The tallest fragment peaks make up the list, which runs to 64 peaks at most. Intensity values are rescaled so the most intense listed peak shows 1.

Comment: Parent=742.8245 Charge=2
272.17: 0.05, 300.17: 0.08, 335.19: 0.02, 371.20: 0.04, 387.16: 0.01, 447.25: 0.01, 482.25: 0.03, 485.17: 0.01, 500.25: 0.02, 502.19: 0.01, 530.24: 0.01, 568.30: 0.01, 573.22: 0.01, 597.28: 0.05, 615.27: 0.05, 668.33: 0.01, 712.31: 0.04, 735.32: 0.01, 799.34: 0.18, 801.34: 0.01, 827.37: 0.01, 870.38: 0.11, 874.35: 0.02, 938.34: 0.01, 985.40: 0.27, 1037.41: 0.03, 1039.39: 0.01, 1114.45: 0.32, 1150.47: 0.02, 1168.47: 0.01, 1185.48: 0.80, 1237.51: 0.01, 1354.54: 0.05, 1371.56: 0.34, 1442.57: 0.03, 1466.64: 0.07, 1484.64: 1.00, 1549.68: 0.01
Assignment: IWAEDASDDFSTK 99%
Modifications: none
Formula: C65H93N15O25
Share of listed intensity explained: 92%
Cleavages seen: 11 of 12
Protein: Uncharacterized protein (PDIGIT_LOCUS14485, A0A9W4UT07)
Measured neutral mass: 1483.634 Da
Identified fragments: 1484.64: precursor; 1185.48: y11; 1371.56: y12; 1114.45: y10; 985.40: y9; 799.34: y7; 870.38: y8; 300.17: b2; 1354.54: y12-NH3; 597.28: y5; 272.17: a2; 615.27: b5; 712.31: y6; 371.20: b3; 482.25: y4; 500.25: b4; 1150.47: b10; 335.19: y3; 1168.47: y11-NH3; 502.19: int(WAED); 387.16: int(WAE); 1237.51: b11

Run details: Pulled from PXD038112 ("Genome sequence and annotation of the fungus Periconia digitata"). Organism: Periconia digitata. The sample: strain: Y3 (CNCM I-4278); material: mycelium. Protein digestion was performed with trypsin. Measurements were performed with timsTOF Pro as the instrument.